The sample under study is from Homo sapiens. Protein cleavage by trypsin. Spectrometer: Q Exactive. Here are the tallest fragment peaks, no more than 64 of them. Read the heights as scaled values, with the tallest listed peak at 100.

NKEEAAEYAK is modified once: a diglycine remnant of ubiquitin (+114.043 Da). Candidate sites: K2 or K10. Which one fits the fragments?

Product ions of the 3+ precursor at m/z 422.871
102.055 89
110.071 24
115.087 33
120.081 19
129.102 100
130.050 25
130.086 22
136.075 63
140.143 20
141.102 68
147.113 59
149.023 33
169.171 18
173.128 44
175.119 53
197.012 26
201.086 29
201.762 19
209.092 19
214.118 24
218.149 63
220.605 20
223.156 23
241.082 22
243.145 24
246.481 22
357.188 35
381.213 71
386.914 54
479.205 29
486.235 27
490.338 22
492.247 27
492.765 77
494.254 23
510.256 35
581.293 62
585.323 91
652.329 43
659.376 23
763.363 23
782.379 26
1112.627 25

The modification is located at K2, i.e. NK[+114.0429]EEAAEYAK. A fit to y2+ at 218.149, y3+ at 381.213 and y5+ at 581.293 is obtained with K2 and not with K10.

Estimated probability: 0.99
Peaks accounted for: y1-H2O+ at 129.102, imm(E) at 102.055, y3+ at 381.213, imm(Y) at 136.075, y2+ at 218.149, y5+ at 581.293, y1+ at 147.113, y6+ at 652.329, b2+ at 357.188, y4+ at 510.256, b3+ at 486.235, y4-H2O+ at 492.247, y7-H2O+ at 763.363, y1-NH3+ at 130.086